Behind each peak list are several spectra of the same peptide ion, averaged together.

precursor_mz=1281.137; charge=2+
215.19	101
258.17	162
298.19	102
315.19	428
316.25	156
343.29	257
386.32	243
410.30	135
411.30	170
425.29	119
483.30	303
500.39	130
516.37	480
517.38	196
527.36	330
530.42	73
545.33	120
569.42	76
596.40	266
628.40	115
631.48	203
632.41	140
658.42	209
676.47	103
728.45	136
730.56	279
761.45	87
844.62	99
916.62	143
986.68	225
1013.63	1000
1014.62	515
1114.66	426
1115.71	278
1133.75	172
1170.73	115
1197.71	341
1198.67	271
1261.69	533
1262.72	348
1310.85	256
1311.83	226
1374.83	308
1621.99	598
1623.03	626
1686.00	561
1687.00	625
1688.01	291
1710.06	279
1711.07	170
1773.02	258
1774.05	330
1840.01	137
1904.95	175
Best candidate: VAGDAIMMSPTLIM(ox)TPGEVDELVR (0.99)
PTMs: oxidation on M14 | Formula: C109H185N27O37S3 | Intensity explained: 56% | Residues whose order the peaks leave open: V1-D4, A5-I6, P10-L12, G17-E18, E21-R24
Fragment assignments:
315.19 a4
343.29 b4
386.32 a5
516.37 y4
517.38 y4 isotope
527.36 b6
631.48 y5
658.42 b7
730.56 y6
761.45 a8
916.62 y8
1013.63 y9
1014.62 y9 isotope
1114.66 y10
1115.71 y10 isotope
1261.69 y11
1262.72 y11 isotope
1374.83 y12
1686.00 y15
1687.00 y15 isotope
1773.02 y16
1774.05 y16 isotope

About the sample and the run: This one is from Zea mays. Peptides were fragmented with HCD. Expect fragment mass errors of up to 0.5 m/z.